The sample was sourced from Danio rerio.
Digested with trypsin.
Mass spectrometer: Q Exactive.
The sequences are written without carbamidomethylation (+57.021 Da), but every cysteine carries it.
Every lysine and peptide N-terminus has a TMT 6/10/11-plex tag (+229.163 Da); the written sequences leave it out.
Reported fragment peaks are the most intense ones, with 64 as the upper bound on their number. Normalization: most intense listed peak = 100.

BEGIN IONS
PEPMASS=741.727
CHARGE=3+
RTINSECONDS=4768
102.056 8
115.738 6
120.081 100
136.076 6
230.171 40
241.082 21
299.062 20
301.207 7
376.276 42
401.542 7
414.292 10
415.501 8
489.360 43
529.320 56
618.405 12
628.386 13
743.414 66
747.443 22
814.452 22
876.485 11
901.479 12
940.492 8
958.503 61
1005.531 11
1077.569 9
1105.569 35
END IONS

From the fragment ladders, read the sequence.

In neutral form, the 3+ precursor at m/z 741.727 has a mass of 2222.159 Da.

Beginning at water plus a proton (19.018), read the y ions from the C-terminus:
y1 376.276: +357.258 = K(+229.16)
y2 489.360: +113.084 = L/I
y3 618.405: +129.045 = E
y4 747.443: +129.038 = E
y5 876.485: +129.042 = E
y6 1005.531: +129.046 = E
What remains between the final y ion and the whole peptide (MH+)? 1217.64 = a gap (residues unknown)

The b-ion series, read from the N-terminus, with a start of 1.007 (one proton):
b1 301.207: +300.200 = A with the terminal +229.16
b2 414.292: +113.085 = L/I
b3 529.320: +115.028 = D
b4 628.386: +99.066 = V
b5 743.414: +115.028 = D
b6 814.452: +71.038 = A
b7 901.479: +87.027 = S
b8 958.503: +57.024 = G
b9 1105.569: +147.066 = F

Across the two ladders, b 1105.569 to the complement of y 1005.531: 113.07 = L/I

The peptide that matches is ALDVDASGFIEEEELK, with a calculated mass of 2222.172 Da. These steps cannot tell L from I.

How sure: 99%
Peak assignments: y1 at 376.276; y2 at 489.360; y3 at 618.405; y4 at 747.443; y5 at 876.485; y6 at 1005.531; b1 at 301.207; b2 at 414.292; b3 at 529.320; b4 at 628.386; b5 at 743.414; b6 at 814.452; b7 at 901.479; b8 at 958.503; b9 at 1105.569; b8-H2O at 940.492; E immonium at 102.056; F immonium at 120.081; tag ion at 230.171